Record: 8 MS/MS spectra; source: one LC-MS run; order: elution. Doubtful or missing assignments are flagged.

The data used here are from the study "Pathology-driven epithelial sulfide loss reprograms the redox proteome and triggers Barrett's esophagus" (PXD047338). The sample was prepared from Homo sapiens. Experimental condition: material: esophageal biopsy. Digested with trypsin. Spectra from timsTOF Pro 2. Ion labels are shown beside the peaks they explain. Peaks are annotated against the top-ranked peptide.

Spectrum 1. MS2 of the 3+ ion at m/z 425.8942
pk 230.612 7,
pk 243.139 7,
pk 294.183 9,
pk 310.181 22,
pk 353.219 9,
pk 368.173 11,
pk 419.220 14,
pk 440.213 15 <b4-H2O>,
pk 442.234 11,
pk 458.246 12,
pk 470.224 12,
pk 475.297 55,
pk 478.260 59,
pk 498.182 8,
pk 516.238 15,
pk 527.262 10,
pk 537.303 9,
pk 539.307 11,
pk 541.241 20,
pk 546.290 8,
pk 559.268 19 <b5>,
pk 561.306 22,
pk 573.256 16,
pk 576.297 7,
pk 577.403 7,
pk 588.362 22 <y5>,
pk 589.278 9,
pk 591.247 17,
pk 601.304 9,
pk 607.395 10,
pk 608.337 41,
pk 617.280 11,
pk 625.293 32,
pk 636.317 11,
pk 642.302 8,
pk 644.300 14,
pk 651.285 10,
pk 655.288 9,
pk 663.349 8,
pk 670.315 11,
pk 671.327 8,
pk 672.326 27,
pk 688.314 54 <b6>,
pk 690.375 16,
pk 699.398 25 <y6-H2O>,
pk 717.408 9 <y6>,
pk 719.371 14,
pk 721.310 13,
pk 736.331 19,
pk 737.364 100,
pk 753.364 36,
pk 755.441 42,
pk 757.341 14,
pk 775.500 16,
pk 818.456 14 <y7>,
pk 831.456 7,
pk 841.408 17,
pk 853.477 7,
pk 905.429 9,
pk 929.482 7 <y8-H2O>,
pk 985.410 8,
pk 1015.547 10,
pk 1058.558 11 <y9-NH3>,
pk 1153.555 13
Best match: AEKETELSLQK
Reliability: fairly high
PTMs: none
Order not shown by the fragments: A1-E4, L7-K11

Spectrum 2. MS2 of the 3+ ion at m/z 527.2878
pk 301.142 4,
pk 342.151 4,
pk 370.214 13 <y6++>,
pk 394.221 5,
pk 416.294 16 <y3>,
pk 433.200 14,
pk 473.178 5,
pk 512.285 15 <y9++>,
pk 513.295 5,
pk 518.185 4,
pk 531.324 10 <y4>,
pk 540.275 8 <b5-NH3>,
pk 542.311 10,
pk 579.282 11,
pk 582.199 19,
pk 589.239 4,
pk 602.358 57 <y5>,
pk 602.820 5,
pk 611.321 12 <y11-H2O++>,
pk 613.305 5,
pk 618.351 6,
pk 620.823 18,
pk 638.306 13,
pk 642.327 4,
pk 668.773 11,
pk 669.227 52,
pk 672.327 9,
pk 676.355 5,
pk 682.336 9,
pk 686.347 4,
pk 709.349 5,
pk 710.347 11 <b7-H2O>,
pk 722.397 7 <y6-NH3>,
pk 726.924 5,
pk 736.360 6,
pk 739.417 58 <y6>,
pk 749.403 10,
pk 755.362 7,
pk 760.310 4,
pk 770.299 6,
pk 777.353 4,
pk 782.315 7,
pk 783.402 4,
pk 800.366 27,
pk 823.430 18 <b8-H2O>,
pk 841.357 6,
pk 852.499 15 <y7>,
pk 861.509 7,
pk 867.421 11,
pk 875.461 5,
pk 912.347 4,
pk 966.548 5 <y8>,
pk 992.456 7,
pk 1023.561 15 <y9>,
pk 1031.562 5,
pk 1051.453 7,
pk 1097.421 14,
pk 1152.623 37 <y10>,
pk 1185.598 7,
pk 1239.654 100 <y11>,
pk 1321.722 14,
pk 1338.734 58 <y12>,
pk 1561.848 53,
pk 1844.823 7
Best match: QLVSEGNIHADKIR
Reliability: high
PTMs: none
Order not shown by the fragments: Q1-L2, K12-R14

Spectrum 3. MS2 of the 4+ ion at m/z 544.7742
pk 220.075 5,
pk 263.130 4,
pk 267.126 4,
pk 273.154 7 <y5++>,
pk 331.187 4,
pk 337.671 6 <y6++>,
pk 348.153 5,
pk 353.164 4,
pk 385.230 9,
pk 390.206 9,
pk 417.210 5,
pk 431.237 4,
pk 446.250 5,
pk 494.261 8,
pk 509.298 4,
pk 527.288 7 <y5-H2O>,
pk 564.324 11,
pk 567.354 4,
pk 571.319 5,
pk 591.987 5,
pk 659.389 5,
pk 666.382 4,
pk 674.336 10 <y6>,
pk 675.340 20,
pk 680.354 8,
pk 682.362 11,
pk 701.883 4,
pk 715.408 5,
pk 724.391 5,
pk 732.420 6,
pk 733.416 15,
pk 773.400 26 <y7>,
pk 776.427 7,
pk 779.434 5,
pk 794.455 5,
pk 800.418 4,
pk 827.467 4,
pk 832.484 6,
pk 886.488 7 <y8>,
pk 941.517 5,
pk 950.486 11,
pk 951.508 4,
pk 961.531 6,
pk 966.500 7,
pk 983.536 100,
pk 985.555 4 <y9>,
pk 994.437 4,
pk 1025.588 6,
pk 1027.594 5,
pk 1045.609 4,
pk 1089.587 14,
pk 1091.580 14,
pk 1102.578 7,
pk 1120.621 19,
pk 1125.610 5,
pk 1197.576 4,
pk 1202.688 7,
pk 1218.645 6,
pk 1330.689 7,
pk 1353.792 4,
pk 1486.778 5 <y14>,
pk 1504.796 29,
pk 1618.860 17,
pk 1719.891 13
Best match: VVNDDFSEVADVLVEDGVVR
Reliability: fairly high
PTMs: none
Order not shown by the fragments: V1-F6, S7-D11, D16-R20

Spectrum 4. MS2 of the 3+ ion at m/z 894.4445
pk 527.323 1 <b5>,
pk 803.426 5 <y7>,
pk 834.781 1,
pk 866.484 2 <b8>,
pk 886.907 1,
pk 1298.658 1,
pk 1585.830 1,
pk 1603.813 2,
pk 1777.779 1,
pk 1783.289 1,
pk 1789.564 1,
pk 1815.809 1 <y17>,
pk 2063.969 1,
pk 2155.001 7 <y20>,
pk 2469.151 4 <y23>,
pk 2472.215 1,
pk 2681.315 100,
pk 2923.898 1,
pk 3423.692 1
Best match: VLGEKPELPDGGDDDDIIADISNRK
Reliability: low

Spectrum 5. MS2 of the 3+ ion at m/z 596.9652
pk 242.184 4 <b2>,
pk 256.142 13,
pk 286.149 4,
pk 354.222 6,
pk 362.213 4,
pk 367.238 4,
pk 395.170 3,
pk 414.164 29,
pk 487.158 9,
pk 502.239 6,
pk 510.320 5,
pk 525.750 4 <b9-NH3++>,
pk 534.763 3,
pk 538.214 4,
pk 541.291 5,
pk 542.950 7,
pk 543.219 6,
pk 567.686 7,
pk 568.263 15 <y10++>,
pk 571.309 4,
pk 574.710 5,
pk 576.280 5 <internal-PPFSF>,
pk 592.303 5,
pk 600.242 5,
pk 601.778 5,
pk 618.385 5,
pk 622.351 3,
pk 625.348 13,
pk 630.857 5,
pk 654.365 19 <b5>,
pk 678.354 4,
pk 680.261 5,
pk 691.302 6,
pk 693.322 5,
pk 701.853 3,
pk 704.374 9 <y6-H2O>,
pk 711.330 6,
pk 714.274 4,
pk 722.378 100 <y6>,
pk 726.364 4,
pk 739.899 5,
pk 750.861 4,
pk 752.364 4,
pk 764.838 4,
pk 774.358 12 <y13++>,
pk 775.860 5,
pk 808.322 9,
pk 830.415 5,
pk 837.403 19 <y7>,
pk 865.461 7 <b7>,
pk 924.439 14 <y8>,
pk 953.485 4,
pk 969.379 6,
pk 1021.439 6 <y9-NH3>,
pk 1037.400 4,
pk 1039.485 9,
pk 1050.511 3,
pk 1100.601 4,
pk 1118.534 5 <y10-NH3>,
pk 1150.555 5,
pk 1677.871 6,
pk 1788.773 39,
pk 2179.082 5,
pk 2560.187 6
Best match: LKEPWPNSDPPFSFK
Reliability: fairly high
PTMs: none
Order not shown by the fragments: L1-K2, E3-W5, P6-N7, P10-K15

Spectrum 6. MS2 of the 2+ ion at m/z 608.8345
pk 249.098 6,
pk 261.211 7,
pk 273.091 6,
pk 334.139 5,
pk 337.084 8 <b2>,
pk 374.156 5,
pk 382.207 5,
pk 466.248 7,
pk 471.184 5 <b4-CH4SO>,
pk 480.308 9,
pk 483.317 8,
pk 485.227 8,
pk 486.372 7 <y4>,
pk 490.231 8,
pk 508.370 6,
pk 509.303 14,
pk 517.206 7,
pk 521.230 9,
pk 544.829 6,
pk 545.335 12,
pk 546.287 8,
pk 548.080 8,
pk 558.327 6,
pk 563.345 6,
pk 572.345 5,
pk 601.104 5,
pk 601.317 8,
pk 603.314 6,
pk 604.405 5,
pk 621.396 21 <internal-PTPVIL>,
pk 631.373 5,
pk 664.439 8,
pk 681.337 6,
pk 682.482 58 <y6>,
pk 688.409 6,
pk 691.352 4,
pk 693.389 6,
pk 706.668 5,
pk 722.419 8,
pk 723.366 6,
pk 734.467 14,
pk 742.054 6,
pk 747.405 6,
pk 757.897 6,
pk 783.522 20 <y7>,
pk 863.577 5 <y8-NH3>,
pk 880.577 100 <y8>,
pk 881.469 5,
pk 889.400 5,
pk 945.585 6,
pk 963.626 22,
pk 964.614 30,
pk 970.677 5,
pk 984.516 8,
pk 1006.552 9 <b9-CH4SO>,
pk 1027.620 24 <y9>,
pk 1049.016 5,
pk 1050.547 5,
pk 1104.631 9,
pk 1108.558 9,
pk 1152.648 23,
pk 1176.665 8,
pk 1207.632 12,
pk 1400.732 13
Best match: [Acetyl]-M[Oxidation]M[Oxidation]PTPVILLK
Reliability: high
PTMs: acetylation on the N-terminus, oxidation on M1 and oxidation on M2
Order not shown by the fragments: P5-V6, I7-K10

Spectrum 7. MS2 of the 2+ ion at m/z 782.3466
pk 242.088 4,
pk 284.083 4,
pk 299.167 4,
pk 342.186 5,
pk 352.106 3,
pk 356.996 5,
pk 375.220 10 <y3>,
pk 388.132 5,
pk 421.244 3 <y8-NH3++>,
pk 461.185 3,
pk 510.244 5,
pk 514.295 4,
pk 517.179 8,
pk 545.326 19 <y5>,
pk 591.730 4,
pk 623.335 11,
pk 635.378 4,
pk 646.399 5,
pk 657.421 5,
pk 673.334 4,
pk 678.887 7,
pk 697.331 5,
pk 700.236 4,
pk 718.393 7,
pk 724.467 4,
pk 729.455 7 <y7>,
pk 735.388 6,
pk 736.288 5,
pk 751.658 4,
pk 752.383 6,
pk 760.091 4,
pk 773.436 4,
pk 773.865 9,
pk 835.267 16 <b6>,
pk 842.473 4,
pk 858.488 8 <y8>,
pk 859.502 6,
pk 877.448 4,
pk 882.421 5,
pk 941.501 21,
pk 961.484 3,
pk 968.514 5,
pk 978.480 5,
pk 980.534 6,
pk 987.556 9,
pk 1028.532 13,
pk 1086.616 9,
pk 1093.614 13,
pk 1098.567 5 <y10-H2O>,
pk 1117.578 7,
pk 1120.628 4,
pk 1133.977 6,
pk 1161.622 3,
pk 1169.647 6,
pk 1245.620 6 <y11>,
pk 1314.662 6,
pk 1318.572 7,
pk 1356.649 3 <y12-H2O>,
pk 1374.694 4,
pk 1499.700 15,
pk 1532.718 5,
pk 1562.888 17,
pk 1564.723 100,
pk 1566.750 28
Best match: [Acetyl]-M[Oxidation]EEEEEAIGLLDK
Reliability: fairly high
PTMs: acetylation on the N-terminus and oxidation on M1
Order not shown by the fragments: M1-E2, A7-I8, G9-L10, L11-K13

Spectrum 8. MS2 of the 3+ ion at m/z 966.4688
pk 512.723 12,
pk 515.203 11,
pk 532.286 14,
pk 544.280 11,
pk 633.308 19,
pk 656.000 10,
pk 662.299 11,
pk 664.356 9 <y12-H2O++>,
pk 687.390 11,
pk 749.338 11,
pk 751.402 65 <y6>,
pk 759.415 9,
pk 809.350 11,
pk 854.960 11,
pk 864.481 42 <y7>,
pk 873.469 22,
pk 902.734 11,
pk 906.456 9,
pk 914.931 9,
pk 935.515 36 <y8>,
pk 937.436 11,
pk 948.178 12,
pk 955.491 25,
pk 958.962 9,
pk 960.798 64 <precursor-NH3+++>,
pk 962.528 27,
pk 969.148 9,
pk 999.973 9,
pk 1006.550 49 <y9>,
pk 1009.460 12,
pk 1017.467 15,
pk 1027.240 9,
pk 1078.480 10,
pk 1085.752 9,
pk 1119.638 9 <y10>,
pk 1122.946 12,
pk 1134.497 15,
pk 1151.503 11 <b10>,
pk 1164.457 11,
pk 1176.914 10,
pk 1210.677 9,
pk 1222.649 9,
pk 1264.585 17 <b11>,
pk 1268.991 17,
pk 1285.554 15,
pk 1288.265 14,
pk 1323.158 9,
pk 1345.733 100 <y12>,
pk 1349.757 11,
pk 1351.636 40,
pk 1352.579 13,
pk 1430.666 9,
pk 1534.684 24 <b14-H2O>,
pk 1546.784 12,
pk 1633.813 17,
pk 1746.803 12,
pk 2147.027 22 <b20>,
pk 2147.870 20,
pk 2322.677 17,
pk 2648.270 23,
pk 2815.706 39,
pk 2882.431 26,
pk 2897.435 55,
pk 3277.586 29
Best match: SPLM[Oxidation]SEFQSQISSNPELAAIFESIQK
Reliability: fairly high
PTMs: oxidation on M4
Order not shown by the fragments: S1-Q10, S12-N14, P15-E16, F21-K26